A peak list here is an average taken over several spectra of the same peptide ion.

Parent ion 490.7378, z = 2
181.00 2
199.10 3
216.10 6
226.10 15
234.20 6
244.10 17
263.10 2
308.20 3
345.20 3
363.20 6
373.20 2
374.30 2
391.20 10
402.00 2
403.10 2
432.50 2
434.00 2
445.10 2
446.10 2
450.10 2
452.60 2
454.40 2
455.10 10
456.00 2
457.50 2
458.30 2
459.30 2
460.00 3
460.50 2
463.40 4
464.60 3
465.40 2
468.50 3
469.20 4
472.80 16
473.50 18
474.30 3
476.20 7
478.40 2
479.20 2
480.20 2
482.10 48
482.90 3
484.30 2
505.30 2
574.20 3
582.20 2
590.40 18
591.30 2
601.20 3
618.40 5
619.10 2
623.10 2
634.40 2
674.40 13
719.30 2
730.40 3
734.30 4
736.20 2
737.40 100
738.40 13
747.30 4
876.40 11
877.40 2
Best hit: NEFNIESK, confident, 99%
PTMs: none | Share of listed intensity explained: 60%
Annotated peaks:
y2	234.20
y4	476.20
y5	590.40
y6	737.40
b2	244.10
b3	391.20
b5	618.40
b6	747.30
y3-H2O	345.20
y4-H2O	458.30
b2-H2O	226.10
b5-NH3	601.20
b6-NH3	730.40
p-H2O^2+	482.10
y5 isotope	591.30
y6 isotope	738.40

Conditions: This sample is of Schizosaccharomyces pombe origin. Fragment ions were generated by CID. Fragment masses are of low resolution, good to about 0.5 m/z.